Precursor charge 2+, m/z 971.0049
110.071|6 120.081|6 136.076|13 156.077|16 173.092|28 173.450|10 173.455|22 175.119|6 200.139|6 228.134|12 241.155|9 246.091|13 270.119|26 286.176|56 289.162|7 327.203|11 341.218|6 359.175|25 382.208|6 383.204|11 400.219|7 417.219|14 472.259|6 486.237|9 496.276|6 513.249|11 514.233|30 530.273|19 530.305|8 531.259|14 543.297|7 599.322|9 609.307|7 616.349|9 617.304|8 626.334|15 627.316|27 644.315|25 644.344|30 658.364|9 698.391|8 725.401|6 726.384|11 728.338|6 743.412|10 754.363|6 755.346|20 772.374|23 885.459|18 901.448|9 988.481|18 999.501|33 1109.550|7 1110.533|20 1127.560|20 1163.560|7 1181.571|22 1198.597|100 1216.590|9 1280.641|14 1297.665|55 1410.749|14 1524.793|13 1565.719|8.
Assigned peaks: 1198.597 is y10, 286.176 is b3, 1297.665 is y11, 999.501 is y8, 644.344 is b6, 514.233 is b5-NH3, 173.092 is b2, 627.316 is b6-NH3, 270.119 is y2, 359.175 is internal-LMN, 644.315 is y5, 772.374 is y6, 1181.571 is y10-NH3, 1110.533 is y9-NH3, 755.346 is y6-NH3, 1127.560 is y9, 530.273 is y4, 885.459 is y7, 156.077 is y1, 626.334 is b6-H2O, 1410.749 is y12, 417.219 is b4, 531.259 is b5, 246.091 is internal-MN, 1524.793 is y13, 228.134 is internal-NL, 383.204 is y3, 327.203 is internal-NLV, 513.249 is b5-H2O, 726.384 is b7-NH3, 743.412 is b7, 616.349 is a6, 725.401 is b7-H2O, 120.081 is imm F, 472.259 is internal-LMNL, 110.071 is imm H, 200.139 is internal-NL-CO
ID: TALMNLVAQNIQNFLNH
Confidence: almost certain
Chemical formula: C85H137N25O25S | Precursor error: +0.7 ppm | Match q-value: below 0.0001 | Neutral mass: 1939.995 Da | Residues whose order the peaks leave open: T1-A2

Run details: Species listed for the study: Sulfurospirillum multivorans and Sulfurospirillum cavolei NBRC 109482. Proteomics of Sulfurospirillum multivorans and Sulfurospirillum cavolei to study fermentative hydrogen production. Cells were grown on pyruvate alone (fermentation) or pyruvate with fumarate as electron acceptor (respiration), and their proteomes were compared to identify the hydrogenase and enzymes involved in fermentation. Sample details: material: cells; extract: crude extract, short SDS gel cleanup. The proteins underwent trypsin digestion. Mass spectrometer: Orbitrap Fusion. Fragmentation method: HCD.